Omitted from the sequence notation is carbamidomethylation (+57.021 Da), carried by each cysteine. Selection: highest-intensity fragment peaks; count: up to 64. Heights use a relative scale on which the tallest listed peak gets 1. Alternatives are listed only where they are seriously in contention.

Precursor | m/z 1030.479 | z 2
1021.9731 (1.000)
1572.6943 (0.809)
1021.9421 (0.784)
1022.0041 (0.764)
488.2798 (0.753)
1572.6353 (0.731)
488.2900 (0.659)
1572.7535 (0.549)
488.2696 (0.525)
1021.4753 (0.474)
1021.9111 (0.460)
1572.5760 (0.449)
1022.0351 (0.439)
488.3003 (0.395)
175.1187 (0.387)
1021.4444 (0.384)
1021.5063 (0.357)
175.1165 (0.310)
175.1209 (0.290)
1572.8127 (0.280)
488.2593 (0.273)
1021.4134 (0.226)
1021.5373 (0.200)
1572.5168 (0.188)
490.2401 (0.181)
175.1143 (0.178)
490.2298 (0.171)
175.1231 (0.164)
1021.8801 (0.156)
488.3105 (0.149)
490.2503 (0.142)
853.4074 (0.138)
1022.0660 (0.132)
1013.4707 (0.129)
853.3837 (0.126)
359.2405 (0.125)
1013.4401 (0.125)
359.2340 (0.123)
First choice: GRFESHHNIEYSDEALR
Chance of being right: 0.90
Mods: none
Elemental formula: C88H130N28O30
Calculated monoisotopic mass: 2058.9508 Da
Bonds covered: 5 of 16
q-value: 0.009
Species: Pseudomonas putida
Order taken from the database: G1-E4, S5-E10, Y11-D13, A15-L16
Interpreted peaks: 175.1187 y1, 359.2405 y3, 488.2798 y4, 490.2401 b4, 853.4074 y7, 1021.4753 p-H2O^2, 1021.9731 p-NH3^2, 1572.6943 b13

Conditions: The material is from Pseudomonas putida KT2440. The sample: strain: PaW85 (KT2440 isogenic); material: whole cells; genotype: truA deletion; medium: M9 glucose + casamino acids; time: mid-log phase. Peptides were generated by digestion with trypsin. Mass spectrometer used: LTQ Orbitrap XL.